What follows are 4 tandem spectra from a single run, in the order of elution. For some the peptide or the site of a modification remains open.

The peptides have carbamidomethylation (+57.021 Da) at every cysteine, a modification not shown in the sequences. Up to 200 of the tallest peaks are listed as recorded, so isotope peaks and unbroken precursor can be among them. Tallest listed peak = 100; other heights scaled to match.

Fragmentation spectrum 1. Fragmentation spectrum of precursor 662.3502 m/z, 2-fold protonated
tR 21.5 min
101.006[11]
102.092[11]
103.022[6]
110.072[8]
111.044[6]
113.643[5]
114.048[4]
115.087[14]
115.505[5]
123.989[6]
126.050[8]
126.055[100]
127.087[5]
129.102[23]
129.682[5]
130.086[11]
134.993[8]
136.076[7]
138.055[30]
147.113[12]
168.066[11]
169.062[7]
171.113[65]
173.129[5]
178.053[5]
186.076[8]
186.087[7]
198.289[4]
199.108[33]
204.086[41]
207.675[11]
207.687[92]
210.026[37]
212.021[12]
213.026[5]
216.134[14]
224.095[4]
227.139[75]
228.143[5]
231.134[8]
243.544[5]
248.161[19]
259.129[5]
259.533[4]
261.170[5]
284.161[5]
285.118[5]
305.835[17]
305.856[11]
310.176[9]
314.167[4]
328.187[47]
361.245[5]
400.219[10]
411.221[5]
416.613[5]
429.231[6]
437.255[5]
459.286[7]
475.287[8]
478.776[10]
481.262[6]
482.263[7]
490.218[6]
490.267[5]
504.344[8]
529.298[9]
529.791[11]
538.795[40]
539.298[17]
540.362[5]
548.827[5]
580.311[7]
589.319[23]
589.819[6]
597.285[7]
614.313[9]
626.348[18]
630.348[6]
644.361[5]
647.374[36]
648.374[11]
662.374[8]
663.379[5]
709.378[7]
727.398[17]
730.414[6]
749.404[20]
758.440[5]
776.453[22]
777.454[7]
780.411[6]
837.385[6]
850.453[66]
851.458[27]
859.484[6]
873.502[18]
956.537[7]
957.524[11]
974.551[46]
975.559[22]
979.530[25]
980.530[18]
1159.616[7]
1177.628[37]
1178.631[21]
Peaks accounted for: -
Possible sequences: unknown

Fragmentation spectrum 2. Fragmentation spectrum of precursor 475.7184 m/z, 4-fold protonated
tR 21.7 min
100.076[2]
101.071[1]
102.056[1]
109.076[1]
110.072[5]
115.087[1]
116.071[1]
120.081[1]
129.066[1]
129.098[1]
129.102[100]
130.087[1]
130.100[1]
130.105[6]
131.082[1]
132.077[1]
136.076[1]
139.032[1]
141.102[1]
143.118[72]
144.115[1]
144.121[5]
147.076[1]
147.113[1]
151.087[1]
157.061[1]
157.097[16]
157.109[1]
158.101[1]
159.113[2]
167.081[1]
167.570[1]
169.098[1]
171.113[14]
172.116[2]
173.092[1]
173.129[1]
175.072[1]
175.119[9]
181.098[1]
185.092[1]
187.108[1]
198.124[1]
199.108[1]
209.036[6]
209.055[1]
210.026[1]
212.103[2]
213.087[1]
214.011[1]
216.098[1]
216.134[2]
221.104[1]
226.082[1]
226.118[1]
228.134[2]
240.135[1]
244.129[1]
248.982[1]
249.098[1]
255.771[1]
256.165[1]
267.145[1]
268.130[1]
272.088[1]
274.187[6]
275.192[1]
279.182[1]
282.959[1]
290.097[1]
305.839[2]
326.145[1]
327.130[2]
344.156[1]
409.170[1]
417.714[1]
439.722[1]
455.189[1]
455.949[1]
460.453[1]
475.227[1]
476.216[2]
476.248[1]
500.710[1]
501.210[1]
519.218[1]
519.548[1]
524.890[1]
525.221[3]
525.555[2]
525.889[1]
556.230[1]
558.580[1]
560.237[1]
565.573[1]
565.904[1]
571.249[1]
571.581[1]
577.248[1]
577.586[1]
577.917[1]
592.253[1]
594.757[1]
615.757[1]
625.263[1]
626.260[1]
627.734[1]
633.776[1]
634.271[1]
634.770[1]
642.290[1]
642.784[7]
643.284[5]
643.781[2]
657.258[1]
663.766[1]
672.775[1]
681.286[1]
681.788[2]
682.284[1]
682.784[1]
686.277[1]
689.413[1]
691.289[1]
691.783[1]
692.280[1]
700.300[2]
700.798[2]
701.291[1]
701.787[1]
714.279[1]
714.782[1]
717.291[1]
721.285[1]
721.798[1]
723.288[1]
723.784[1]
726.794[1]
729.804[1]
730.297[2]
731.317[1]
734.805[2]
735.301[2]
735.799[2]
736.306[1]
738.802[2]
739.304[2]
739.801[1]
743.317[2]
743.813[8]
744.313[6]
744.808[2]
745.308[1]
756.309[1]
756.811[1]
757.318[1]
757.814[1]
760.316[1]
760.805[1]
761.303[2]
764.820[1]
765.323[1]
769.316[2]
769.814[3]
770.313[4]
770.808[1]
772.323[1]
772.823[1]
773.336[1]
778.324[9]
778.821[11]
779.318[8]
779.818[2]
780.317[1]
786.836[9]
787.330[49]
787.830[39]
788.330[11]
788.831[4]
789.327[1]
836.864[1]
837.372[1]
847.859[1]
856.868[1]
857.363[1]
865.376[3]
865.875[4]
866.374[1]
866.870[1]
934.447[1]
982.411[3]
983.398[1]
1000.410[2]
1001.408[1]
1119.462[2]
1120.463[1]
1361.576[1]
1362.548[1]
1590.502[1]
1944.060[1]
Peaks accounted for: -
Possible sequences: unassigned

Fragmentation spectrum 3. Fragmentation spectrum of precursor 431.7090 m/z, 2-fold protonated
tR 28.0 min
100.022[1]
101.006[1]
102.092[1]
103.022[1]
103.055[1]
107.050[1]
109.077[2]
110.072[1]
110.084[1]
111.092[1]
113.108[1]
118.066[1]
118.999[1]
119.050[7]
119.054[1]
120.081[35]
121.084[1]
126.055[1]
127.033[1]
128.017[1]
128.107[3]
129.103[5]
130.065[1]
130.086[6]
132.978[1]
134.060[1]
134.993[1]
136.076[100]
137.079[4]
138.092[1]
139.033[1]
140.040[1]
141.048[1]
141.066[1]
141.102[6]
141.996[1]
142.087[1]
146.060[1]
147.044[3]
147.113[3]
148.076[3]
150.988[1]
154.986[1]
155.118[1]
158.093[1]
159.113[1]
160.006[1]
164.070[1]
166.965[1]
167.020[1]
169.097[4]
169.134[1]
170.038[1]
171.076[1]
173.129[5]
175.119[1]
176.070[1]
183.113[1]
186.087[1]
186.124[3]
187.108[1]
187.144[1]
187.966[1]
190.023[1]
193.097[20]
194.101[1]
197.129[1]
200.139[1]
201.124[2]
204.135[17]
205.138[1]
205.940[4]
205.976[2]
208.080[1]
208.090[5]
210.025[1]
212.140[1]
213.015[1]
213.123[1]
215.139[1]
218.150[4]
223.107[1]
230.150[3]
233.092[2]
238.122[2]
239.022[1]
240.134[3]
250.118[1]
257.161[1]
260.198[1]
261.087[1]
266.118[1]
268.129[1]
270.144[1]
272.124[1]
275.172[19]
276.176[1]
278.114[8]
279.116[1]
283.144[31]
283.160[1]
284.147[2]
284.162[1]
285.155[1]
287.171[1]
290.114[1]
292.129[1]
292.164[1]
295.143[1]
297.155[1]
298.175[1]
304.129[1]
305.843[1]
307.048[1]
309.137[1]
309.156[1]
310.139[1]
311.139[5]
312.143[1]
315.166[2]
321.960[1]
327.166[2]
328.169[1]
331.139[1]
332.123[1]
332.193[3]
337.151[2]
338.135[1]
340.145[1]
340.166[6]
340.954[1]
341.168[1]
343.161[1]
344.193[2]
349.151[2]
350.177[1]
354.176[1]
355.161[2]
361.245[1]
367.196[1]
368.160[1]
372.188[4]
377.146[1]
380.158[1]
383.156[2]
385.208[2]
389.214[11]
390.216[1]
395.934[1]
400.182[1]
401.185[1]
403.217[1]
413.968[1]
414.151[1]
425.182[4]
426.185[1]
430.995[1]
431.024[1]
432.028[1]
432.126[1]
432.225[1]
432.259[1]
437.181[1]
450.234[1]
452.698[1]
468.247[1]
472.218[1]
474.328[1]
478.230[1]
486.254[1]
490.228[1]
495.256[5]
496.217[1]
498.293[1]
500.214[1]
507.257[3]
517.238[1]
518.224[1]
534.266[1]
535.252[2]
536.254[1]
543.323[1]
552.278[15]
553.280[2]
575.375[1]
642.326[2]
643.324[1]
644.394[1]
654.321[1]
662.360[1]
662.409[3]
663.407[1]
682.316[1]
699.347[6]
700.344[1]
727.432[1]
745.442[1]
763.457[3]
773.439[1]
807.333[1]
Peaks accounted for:
  147.113 y1
  275.172 y2
  332.193 y3
  495.256 y4
  552.278 y5
  699.347 y6
  350.177 y6++
  311.139 b2
  368.160 b3
  129.103 y1-H2O
  130.086 y1-NH3
  257.161 y2-H2O
  315.166 y3-NH3
  478.230 y4-NH3
  535.252 y5-NH3
  268.129 y5-NH3++
  682.316 y6-NH3
  283.144 a2
  340.166 a3
  158.093 int. GQ-CO
  186.087 int. GQ
  278.114 int. GYG
  349.151 int. YGQ
  425.182 int. FGYG
  120.081 imm. F
  136.076 imm. Y
  121.084 imm. F 13C
  137.079 imm. Y 13C
  276.176 y2 13C
  279.116 int. GYG 13C
  284.147 a2 13C
  312.143 b2 13C
  341.168 a3 13C
  426.185 int. FGYG 13C
  536.254 y5-NH3 13C
  553.280 y5 13C
  700.344 y6 13C
Possible sequences:
1. YFGYGQK - firm, 99%

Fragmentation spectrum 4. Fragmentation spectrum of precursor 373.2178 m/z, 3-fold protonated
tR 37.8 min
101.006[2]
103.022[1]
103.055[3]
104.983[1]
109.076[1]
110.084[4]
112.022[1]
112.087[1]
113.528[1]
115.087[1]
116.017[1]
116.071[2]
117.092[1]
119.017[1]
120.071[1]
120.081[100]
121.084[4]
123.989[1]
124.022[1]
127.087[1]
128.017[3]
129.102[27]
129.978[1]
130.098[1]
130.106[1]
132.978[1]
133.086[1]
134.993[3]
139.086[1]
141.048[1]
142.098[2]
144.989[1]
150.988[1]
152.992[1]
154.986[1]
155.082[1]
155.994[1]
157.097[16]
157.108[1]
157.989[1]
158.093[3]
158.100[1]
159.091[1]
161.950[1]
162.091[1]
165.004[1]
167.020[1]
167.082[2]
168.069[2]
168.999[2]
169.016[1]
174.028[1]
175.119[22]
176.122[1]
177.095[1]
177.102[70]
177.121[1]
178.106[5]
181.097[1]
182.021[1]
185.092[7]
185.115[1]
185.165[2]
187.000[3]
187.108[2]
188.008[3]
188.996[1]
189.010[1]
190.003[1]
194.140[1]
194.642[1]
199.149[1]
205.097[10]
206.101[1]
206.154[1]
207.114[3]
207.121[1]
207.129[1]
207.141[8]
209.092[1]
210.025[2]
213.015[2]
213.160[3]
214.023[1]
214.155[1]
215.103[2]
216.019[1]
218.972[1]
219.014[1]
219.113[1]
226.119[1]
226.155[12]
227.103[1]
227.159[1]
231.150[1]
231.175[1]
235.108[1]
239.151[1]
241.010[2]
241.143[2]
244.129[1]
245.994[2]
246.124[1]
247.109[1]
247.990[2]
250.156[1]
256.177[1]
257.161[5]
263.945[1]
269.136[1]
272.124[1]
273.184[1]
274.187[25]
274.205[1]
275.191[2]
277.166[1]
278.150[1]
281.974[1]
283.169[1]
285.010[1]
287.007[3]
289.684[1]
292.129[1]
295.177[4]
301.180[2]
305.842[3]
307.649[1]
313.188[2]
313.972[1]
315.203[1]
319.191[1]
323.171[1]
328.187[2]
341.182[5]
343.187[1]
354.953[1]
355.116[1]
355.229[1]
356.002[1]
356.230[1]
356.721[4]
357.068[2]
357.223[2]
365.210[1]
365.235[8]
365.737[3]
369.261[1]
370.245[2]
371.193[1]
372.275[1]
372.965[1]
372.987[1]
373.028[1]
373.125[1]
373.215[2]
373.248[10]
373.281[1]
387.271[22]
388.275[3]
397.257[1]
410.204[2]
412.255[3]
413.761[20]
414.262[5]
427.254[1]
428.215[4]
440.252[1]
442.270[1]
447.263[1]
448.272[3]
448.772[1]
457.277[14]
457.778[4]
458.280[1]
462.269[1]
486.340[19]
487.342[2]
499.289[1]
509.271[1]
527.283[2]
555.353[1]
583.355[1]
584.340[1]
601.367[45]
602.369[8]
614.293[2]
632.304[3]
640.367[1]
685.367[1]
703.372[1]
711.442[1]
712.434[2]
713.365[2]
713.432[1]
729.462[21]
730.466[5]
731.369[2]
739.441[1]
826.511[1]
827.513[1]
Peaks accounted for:
  175.119 y1
  274.187 y2
  387.271 y3
  194.140 y3++
  486.340 y4
  601.367 y5
  729.462 y6
  365.235 y6++
  826.511 y7
  413.761 y7++
  457.277 y8++
  205.097 b2
  292.129 b3
  632.304 b6
  731.369 b7
  157.108 y1-H2O
  158.093 y1-NH3
  256.177 y2-H2O
  257.161 y2-NH3
  369.261 y3-H2O
  370.245 y3-NH3
  583.355 y5-H2O
  584.340 y5-NH3
  712.434 y6-NH3
  356.230 y6-H2O++
  356.721 y6-NH3++
  448.272 y8-H2O++
  614.293 b6-H2O
  307.649 b6-H2O++
  713.365 b7-H2O
  177.102 a2
  373.215 prec+++
  157.097 int. SP-CO
  167.082 int. SP-H2O
  185.092 int. SP
  185.165 int. VL-CO
  187.108 int. DV-CO
  207.114 int. FS-CO
  213.160 int. VL
  215.103 int. DV
  226.155 int. PK
  235.108 int. FS
  244.129 int. KD
  295.177 int. SPK-H2O
  313.188 int. SPK
  328.187 int. DVL
  341.182 int. PKD
  427.254 int. DVLV
  428.215 int. SPKD
  440.252 int. PKDV
  112.087 imm. R-NH3
  120.081 imm. F
  121.084 imm. F 13C
  176.122 y1 13C
  178.106 a2 13C
  206.101 b2 13C
  227.159 int. PK 13C
  275.191 y2 13C
  357.223 y6-NH3++ 13C
  365.737 y6++ 13C
  388.275 y3 13C
  414.262 y7++ 13C
  448.772 y8-H2O++ 13C
  457.778 y8++ 13C
  458.280 y8++ 13C2
  487.342 y4 13C
  602.369 y5 13C
  713.432 y6-NH3 13C
  730.466 y6 13C
  827.513 y7 13C
Possible sequences:
1. GFSPKDVLVR - firm, 99%

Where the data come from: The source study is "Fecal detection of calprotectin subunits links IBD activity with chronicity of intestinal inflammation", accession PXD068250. Biological source: Homo sapiens. Protease for the digest: trypsin. The mass spectrometer used was Orbitrap Eclipse, with HCD as the fragmentation method.